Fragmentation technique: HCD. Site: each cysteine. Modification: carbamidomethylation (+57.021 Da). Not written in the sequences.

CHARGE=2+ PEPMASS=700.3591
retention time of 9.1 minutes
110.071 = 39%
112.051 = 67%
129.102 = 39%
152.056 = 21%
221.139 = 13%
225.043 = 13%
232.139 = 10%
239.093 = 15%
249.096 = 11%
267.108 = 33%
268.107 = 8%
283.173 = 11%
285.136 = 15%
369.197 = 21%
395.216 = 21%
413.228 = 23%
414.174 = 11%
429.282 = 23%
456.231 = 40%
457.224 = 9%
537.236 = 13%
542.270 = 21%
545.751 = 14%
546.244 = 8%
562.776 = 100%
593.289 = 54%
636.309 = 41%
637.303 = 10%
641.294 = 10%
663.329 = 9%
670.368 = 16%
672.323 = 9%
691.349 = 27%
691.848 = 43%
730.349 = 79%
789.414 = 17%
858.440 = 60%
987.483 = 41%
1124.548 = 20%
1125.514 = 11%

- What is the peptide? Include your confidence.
  - KFHEKHHSHRG (confidence 0.99)

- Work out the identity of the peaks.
  y2 232.139, y3 369.197, y4 456.231, y5 593.289, y6 730.349, y7 858.440, y8 987.483, y9 1124.548, y9^2 562.776, y10^2 636.309, b3 413.228, b4 542.270, b5 670.368, b3-18 395.216, b6-18 789.414, p-18^2 691.349, p-17^2 691.848, int. HE-18 249.096, int. HE 267.108, int. FH 285.136, int. FHE 414.174, immonium H 110.071

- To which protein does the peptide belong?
  Histatin-3 (HTN3, P15516), residues 32 to 42.